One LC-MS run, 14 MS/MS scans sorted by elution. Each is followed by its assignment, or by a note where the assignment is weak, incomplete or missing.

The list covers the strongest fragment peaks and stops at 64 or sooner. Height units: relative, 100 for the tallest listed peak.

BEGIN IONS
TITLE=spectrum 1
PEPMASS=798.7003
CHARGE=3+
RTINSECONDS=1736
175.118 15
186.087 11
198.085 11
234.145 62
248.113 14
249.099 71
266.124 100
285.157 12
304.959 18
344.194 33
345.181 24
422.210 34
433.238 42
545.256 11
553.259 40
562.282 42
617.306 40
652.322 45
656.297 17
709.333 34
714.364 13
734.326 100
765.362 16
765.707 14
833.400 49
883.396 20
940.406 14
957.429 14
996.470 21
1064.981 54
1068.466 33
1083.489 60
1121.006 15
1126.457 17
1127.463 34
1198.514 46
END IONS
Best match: no confident match

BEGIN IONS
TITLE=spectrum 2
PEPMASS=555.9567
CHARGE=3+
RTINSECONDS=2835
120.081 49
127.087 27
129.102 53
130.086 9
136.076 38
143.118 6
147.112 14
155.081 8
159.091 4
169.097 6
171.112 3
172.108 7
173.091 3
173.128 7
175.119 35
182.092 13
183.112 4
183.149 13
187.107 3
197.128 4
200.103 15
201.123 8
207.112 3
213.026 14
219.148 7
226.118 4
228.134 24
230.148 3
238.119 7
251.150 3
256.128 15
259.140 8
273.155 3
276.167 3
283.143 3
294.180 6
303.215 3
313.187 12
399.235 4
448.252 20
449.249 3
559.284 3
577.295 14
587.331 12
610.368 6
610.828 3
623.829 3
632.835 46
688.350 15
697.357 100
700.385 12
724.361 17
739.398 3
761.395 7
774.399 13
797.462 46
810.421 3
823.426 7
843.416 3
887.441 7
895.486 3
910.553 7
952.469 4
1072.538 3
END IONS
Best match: TK(carb)EGVREVFETATR (confidence 75%); else (carb)-TKEGVREVFETATR (confidence 10%)
Localization is not certain.
Ion assignments, taking the likeliest candidate: [(175.119, "y1"), (276.167, "y2"), (448.252, "y4"), (577.295, "y5"), (724.361, "y6"), (823.426, "y7"), (952.469, "y8"), (632.835, "y11²⁺"), (697.357, "y12²⁺"), (273.155, "b2"), (259.140, "y2-NH3"), (559.284, "y5-H2O"), (623.829, "y11-H2O²⁺"), (688.350, "y12-H2O²⁺"), (774.399, "y13-NH3²⁺"), (256.128, "b2-NH3"), (1072.538, "b9-NH3"), (155.081, "int TA-H2O"), (173.091, "int TA"), (120.081, "immonium F")]

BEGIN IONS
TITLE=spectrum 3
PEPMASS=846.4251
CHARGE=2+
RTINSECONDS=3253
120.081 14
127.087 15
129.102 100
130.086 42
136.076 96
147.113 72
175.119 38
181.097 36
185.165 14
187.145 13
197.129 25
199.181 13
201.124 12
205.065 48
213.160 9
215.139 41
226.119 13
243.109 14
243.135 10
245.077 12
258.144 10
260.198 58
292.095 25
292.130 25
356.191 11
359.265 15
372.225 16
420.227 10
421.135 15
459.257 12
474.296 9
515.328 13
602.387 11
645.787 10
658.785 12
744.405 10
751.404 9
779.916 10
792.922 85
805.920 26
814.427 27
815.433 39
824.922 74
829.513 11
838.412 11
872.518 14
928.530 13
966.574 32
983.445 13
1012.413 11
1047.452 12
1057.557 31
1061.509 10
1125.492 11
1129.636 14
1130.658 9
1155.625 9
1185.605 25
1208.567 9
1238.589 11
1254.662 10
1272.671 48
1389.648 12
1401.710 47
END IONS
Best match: unidentified

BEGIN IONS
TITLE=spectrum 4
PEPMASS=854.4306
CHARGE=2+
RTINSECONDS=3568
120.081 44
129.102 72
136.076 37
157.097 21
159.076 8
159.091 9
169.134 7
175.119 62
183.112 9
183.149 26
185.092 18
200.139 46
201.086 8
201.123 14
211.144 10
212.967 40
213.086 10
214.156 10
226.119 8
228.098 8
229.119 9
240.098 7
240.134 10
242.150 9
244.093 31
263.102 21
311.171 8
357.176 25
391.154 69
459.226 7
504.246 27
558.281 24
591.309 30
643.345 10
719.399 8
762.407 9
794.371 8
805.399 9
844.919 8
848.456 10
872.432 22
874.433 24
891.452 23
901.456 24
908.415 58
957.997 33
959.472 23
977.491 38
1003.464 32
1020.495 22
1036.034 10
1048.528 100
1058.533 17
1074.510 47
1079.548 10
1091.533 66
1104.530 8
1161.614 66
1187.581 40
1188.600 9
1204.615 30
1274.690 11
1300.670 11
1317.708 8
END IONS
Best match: FDQLLAEEK(carb)TVSER (confidence 90%)
Monoisotopic mass: 1706.8475 Da; Backbone bonds with an ion: 9 of 13
Ion assignments: [(175.119, "y1"), (591.309, "y5"), (762.407, "y6"), (891.452, "y7"), (1020.495, "y8"), (1091.533, "y9"), (1204.615, "y10"), (1317.708, "y11"), (263.102, "b2"), (504.246, "b4"), (874.433, "y7-NH3"), (1003.464, "y8-NH3"), (1074.510, "y9-NH3"), (1187.581, "y10-NH3"), (1300.670, "y11-NH3"), (357.176, "int DQL"), (120.081, "immonium F")]

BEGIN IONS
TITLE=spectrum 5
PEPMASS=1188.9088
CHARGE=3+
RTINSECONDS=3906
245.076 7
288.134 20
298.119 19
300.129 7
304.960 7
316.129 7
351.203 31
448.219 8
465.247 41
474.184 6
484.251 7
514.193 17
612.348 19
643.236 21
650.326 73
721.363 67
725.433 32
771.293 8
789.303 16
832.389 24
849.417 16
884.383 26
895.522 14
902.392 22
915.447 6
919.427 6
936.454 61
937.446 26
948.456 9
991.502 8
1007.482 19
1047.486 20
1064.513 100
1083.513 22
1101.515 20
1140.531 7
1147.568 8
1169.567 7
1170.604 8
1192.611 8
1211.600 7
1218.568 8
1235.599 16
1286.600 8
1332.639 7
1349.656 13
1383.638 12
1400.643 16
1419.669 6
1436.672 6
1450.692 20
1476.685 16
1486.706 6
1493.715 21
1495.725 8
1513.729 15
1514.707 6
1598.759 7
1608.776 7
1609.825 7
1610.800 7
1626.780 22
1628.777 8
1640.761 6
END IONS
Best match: EWTDEQLKAGQNIIGLQM(ox)GSNK(carb)GASQAGQNFGK (confidence 90%)
Monoisotopic mass: 3563.7063 Da; Backbone bonds with an ion: 21 of 32
Ion assignments: [(351.203, "y3"), (465.247, "y4"), (650.326, "y6"), (721.363, "y7"), (849.417, "y8"), (936.454, "y9"), (1007.482, "y10"), (1064.513, "y11"), (1235.599, "y12"), (1349.656, "y13"), (1436.672, "y14"), (1493.715, "y15"), (1640.761, "y16"), (316.129, "b2"), (789.303, "b6"), (902.392, "b7"), (1101.515, "b9"), (1286.600, "b11"), (1400.643, "b12"), (1513.729, "b13"), (1486.706, "b28²⁺"), (448.219, "y4-NH3"), (832.389, "y8-NH3"), (919.427, "y9-NH3"), (1047.486, "y11-NH3"), (1332.639, "y13-NH3"), (1419.669, "y14-NH3"), (1476.685, "y15-NH3"), (298.119, "b2-H2O"), (514.193, "b4-H2O"), (643.236, "b5-H2O"), (771.293, "b6-H2O"), (884.383, "b7-H2O"), (1083.513, "b9-H2O"), (1140.531, "b10-H2O"), (1495.725, "b13-H2O"), (1598.759, "b30-H2O²⁺"), (288.134, "a2"), (245.076, "int DE"), (300.129, "int GQN"), (474.184, "int TDEQ")]

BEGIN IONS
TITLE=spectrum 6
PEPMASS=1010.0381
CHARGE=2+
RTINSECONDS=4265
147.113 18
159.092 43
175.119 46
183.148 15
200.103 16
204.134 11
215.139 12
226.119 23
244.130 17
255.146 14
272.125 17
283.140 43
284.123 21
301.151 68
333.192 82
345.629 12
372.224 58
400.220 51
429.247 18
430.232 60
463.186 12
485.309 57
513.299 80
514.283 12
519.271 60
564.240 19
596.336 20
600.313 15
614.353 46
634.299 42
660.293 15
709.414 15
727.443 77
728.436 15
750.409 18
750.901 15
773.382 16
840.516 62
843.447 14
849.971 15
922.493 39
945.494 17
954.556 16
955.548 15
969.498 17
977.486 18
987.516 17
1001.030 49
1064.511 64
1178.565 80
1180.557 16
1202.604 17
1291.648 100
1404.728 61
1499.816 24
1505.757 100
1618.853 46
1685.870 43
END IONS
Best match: KGDVLTLLNSTNKDWWK at M+1 (confidence 99%)
Monoisotopic mass: 2017.0633 Da; Backbone bonds with an ion: 13 of 16
Ion assignments: [(147.113, "y1"), (333.192, "y2"), (519.271, "y3"), (634.299, "y4"), (977.486, "y7"), (1064.511, "y8"), (1178.565, "y9"), (1291.648, "y10"), (1404.728, "y11"), (1505.757, "y12"), (1618.853, "y13"), (945.494, "y16²⁺"), (301.151, "b3"), (400.220, "b4"), (513.299, "b5"), (614.353, "b6"), (727.443, "b7"), (840.516, "b8"), (954.556, "b9"), (1499.816, "b14"), (750.409, "b14²⁺"), (1685.870, "b15"), (843.447, "b15²⁺"), (283.140, "b3-H2O"), (284.123, "b3-NH3"), (596.336, "b6-H2O"), (709.414, "b7-H2O"), (372.224, "a4"), (485.309, "a5"), (1001.030, "parent-NH3²⁺"), (215.139, "int LT"), (244.130, "int KD"), (272.125, "int GDV"), (159.092, "immonium W")]

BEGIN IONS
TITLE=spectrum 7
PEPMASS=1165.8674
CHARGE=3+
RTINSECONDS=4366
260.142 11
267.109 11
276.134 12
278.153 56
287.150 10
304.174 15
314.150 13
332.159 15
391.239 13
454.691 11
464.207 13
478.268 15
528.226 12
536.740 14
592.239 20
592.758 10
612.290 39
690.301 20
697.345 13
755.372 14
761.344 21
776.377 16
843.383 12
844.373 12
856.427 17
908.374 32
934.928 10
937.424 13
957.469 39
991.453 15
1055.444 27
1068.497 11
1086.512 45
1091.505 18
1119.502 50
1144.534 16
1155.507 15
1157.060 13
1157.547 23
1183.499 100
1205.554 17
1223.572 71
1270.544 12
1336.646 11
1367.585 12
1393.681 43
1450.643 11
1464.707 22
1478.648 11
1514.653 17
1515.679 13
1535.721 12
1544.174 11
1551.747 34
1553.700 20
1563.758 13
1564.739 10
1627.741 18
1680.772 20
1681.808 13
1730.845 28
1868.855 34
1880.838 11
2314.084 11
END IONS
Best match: unknown

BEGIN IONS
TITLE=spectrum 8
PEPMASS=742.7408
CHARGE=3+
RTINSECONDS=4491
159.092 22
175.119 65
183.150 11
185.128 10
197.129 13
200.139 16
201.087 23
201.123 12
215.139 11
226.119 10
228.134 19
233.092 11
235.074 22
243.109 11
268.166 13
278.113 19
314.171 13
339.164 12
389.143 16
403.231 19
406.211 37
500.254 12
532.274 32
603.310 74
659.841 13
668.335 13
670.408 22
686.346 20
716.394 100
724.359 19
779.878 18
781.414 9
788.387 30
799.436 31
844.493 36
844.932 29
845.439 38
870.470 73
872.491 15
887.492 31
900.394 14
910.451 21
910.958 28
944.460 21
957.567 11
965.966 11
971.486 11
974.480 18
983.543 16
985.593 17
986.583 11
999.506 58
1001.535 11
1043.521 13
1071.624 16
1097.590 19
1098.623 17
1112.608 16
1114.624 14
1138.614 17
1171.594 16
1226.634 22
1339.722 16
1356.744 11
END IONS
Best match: KQAEQTLAELNIK(carb)LAEIDR (confidence 90%)
Monoisotopic mass: 2225.2016 Da; Backbone bonds with an ion: 12 of 18
Ion assignments: [(175.119, "y1"), (403.231, "y3"), (532.274, "y4"), (603.310, "y5"), (716.394, "y6"), (887.492, "y7"), (1114.624, "y9"), (1356.744, "y11"), (686.346, "b6"), (799.436, "b7"), (870.470, "b8"), (999.506, "b9"), (500.254, "b9²⁺"), (1112.608, "b10"), (1226.634, "b11"), (1339.722, "b12"), (983.543, "y8-NH3"), (1097.590, "y9-NH3"), (668.335, "b6-H2O"), (781.414, "b7-H2O"), (185.128, "int LA"), (197.129, "int TL-H2O"), (200.139, "int LN-CO"), (201.087, "int AE"), (215.139, "int TL"), (228.134, "int LN"), (314.171, "int LAE")]

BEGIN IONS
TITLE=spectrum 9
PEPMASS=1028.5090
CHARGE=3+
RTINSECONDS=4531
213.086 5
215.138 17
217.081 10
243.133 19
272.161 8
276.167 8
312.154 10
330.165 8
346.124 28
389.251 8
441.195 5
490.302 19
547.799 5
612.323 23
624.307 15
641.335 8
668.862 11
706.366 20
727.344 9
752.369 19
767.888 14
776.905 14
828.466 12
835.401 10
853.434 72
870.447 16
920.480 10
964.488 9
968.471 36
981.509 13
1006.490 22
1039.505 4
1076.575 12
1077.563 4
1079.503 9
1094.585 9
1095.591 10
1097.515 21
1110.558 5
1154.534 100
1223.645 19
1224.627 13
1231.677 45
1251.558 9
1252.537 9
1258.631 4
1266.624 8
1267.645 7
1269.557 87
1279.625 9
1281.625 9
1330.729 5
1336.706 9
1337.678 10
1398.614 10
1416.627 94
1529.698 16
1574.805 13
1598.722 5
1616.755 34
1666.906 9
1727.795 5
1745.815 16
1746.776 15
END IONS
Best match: ALSSQHQTKIEIESLFDGEDFSETLTR at M+2 (confidence 99%)
Monoisotopic mass: 3080.4938 Da; Backbone bonds with an ion: 19 of 26
Ion assignments: [(276.167, "y2"), (389.251, "y3"), (490.302, "y4"), (706.366, "y6"), (853.434, "y7"), (968.471, "y8"), (1097.515, "y9"), (1154.534, "y10"), (1269.557, "y11"), (1416.627, "y12"), (1529.698, "y13"), (1616.755, "y14"), (1745.815, "y15"), (272.161, "b3"), (624.307, "b6"), (752.369, "b7"), (981.509, "b9"), (1094.585, "b10"), (547.799, "b10²⁺"), (1223.645, "b11"), (612.323, "b11²⁺"), (1336.706, "b12"), (668.862, "b12²⁺"), (776.905, "b14²⁺"), (964.488, "b17²⁺"), (1079.503, "y9-H2O"), (1251.558, "y11-H2O"), (1252.537, "y11-NH3"), (1398.614, "y12-H2O"), (1598.722, "y14-H2O"), (1727.795, "y15-H2O"), (835.401, "b8-H2O"), (1076.575, "b10-H2O"), (1077.563, "b10-NH3"), (767.888, "b14-H2O²⁺"), (215.138, "int TL"), (217.081, "int ES"), (243.133, "int IE"), (312.154, "int IES-H2O"), (330.165, "int IES"), (1095.591, "b10 iso1")]

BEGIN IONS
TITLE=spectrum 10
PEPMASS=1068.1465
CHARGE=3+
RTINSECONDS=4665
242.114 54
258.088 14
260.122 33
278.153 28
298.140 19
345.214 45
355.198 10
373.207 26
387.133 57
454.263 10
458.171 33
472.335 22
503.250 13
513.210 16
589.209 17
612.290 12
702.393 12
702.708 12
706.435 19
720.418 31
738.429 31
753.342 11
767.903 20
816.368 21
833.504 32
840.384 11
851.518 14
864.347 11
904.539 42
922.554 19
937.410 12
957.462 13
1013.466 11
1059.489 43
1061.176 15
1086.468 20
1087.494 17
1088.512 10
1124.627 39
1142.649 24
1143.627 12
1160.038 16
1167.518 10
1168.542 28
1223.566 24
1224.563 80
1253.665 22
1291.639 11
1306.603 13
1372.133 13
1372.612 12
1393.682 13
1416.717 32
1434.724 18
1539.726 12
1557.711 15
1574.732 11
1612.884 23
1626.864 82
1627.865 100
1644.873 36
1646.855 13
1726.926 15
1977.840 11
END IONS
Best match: C(cam)PEAMFQ(deam)PSFLGMESAGIHETTYHSIMK at M+2 (confidence 65%)
Ion assignments: [(278.153, "y2"), (1416.717, "y12"), (1574.732, "y14"), (1168.542, "y21²⁺"), (1306.603, "y23²⁺"), (1372.133, "y24²⁺"), (258.088, "b2"), (387.133, "b3"), (458.171, "b4"), (589.209, "b5"), (1557.711, "y14-NH3"), (1160.038, "y21-NH3²⁺"), (1224.563, "y22-NH3²⁺"), (298.140, "int PEA")]

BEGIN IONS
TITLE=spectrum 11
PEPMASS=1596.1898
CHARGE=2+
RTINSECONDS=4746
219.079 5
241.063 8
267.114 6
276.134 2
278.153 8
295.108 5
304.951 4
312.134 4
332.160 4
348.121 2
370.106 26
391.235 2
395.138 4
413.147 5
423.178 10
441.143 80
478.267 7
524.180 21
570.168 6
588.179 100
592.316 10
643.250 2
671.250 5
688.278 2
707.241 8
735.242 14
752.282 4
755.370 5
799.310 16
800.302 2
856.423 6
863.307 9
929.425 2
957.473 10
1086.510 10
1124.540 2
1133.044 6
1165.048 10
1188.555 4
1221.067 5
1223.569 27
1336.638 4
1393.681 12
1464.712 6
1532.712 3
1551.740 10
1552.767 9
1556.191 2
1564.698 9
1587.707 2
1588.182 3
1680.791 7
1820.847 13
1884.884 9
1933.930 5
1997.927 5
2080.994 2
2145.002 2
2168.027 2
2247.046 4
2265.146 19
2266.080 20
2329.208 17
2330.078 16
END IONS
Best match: C(pyrocam)PESMFQPSFLGM(ox)ESAGIHETTYNSIMK (confidence 75%)
Ion assignments: [(278.153, "y2"), (391.235, "y3"), (478.267, "y4"), (592.316, "y5"), (755.370, "y6"), (856.423, "y7"), (957.473, "y8"), (1086.510, "y9"), (1223.569, "y10"), (1336.638, "y11"), (1393.681, "y12"), (1464.712, "y13"), (1551.740, "y14"), (1680.791, "y15"), (1997.927, "y18"), (2145.002, "y19"), (1165.048, "y21²⁺"), (241.063, "b2"), (370.106, "b3"), (588.179, "b5"), (735.242, "b6"), (863.307, "b7"), (1820.847, "y17-CH4SO"), (1933.930, "y18-CH4SO"), (2080.994, "y19-CH4SO"), (2168.027, "y20-CH4SO"), (1133.044, "y21-CH4SO²⁺"), (570.168, "b5-H2O"), (219.079, "int SM"), (276.134, "int FQ"), (332.160, "int PSF"), (348.121, "int ESM")]

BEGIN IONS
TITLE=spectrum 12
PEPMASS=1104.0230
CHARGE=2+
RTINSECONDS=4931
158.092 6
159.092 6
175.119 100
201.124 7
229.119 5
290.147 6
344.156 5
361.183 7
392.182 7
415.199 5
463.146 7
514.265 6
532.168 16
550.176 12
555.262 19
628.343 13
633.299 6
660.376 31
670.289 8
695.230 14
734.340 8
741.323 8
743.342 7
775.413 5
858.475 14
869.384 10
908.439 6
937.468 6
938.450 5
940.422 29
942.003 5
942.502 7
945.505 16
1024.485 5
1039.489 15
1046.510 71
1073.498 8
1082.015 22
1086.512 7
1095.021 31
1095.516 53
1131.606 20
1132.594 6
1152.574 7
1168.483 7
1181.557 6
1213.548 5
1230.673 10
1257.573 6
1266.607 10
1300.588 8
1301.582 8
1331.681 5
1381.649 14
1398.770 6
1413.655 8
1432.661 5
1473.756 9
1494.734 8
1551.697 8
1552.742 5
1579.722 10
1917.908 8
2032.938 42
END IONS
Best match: no reliable match

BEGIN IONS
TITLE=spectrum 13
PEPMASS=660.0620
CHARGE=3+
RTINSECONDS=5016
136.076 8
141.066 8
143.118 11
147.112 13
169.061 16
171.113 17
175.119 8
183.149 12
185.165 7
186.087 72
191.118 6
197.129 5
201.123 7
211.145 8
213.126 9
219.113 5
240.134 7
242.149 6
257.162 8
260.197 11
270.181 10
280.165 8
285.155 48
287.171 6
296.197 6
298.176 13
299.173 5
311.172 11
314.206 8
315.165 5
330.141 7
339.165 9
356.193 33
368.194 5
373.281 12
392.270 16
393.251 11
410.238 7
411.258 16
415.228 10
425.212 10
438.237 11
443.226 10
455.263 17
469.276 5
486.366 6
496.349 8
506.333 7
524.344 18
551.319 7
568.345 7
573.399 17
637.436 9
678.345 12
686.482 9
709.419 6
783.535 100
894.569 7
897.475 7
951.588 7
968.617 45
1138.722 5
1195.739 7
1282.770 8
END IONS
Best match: ANVAVLGASGGIGQPLSLLLK (confidence 99%)
Monoisotopic mass: 1977.1623 Da; Backbone bonds with an ion: 17 of 20; Termini: one end was not made by the enzyme
Ion assignments: [(147.112, "y1"), (260.197, "y2"), (373.281, "y3"), (486.366, "y4"), (573.399, "y5"), (686.482, "y6"), (783.535, "y7"), (392.270, "y7²⁺"), (968.617, "y9"), (1138.722, "y11"), (1195.739, "y12"), (1282.770, "y13"), (186.087, "b2"), (285.155, "b3"), (356.193, "b4"), (455.263, "b5"), (568.345, "b6"), (897.475, "b11"), (894.569, "y8-NH3"), (951.588, "y9-NH3"), (169.061, "b2-NH3"), (339.165, "b4-NH3"), (438.237, "b5-NH3"), (551.319, "b6-NH3"), (257.162, "a3"), (143.118, "int VA-CO"), (171.113, "int VA"), (183.149, "int PL-CO"), (201.123, "int LS"), (211.145, "int PL"), (242.149, "int LGA"), (270.181, "int VAV"), (280.165, "int PLS-H2O"), (296.197, "int LSL-H2O"), (298.176, "int PLS"), (299.173, "int IGQ"), (314.206, "int LSL"), (315.165, "int SGGI"), (411.258, "int PLSL"), (524.344, "int PLSLL")]

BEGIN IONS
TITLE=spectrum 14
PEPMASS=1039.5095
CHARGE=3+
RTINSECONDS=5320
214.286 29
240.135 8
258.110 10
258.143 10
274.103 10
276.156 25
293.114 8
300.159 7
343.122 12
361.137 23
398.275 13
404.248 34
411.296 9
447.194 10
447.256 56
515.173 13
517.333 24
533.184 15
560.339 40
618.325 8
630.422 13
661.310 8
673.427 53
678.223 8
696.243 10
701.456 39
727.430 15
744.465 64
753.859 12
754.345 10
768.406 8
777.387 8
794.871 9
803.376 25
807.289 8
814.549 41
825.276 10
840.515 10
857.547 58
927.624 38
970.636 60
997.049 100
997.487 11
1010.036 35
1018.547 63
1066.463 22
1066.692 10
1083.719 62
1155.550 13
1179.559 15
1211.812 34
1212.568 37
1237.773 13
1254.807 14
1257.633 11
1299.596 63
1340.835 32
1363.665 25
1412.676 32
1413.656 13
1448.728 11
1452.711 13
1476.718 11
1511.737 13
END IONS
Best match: unassigned

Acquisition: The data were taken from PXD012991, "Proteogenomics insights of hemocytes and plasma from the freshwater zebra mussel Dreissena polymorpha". The sample material stems from Dreissena polymorpha. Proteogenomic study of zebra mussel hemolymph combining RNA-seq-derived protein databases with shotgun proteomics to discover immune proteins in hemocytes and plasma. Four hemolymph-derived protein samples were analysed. Protein cleavage by trypsin. Analysis was carried out on Q Exactive.